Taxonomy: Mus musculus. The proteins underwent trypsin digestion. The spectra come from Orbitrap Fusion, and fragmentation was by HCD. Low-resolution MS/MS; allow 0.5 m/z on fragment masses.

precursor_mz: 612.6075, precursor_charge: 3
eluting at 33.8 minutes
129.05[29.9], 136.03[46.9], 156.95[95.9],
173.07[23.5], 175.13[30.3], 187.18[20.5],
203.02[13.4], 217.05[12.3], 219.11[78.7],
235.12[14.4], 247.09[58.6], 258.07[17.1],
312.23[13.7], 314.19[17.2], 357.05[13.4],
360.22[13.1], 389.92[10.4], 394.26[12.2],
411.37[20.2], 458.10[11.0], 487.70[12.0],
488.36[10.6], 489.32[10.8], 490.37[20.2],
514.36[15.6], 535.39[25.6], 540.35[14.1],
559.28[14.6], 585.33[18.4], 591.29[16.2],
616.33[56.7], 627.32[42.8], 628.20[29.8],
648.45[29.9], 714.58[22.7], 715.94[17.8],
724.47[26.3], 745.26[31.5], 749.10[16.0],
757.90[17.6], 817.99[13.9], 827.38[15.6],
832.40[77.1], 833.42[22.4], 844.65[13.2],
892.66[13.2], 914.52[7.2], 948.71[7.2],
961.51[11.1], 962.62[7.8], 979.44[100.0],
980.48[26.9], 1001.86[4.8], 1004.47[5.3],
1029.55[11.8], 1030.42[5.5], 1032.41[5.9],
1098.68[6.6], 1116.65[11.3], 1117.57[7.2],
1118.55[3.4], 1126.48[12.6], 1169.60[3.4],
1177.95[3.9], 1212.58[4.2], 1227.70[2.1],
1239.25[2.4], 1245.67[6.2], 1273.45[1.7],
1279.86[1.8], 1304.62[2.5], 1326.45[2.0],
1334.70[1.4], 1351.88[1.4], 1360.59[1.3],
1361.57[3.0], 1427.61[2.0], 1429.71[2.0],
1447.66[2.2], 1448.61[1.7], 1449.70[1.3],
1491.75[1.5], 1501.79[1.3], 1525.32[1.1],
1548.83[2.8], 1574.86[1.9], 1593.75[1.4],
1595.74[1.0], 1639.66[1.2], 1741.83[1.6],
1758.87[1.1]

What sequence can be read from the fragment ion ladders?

A precursor at m/z 612.6075 with charge 3+ means a neutral mass of 1834.801 Da.

Starting from water plus a proton (19.018), the y series reads from the C-terminus:
y1 175.13: +156.11 = R
y2 312.23: +137.10 = H
y3 411.37: +99.14 = V
y4 540.35: +128.98 = E
y5 627.32: +86.97 = S
y7 827.38: +200.06 = maybe A + E, or C + P, or L/I + S, or T + V; order not shown
y8 914.52: +87.14 = S
y9 1029.55: +115.03 = D
y10 1116.65: +87.10 = S
y11 1245.67: +129.02 = E
y12 1360.59: +114.92 = D
y13 1447.66: +87.07 = S
Remaining mass between the last y ion and MH+: 388.15 = a gap, left open

Reading the b ions from the N-terminus, with a proton (1.007) as the start:
b(n) 258.07: +257.06 = maybe A + W, or E + K/Q, or R + T; order not shown
b(n) 591.29: +333.22 = maybe F + W, or M(+15.99) + W; order not shown

Across the two ladders, b 258.07 to the complement of y 1447.66: 131.09 = M

Together the steps give [257.06 Da]MSDESDS[200.06 Da]SEVHR, with each open stretch written as its mass.

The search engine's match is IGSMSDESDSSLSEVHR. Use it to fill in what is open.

IGS accounts for the 257.06 gap (calc. 257.138).
SL accounts for the 200.06 gap (calc. 200.116).
Its calculated mass is 1834.800 Da, and the precursor gives 1834.801.

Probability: 99%
Interpreted peaks:
156.95  y(2)++ or y(1)-H2O
175.13  y(1)
258.07  b(3)
312.23  y(2)
314.19  y(5)++
394.26  y(3)-NH3
411.37  y(3)
458.10  y(8)++ or b(5)-H2O
540.35  y(4)
591.29  b(6)
627.32  y(5)
724.47  y(13)++
827.38  y(7)
914.52  y(8)
1029.55  y(9)
1030.42  y(9) isotope
1116.65  y(10)
1117.57  y(10) isotope
1227.70  y(11)-H2O
1245.67  y(11)
1360.59  y(12)
1429.71  y(13)-H2O
1447.66  y(13)
1448.61  y(13) isotope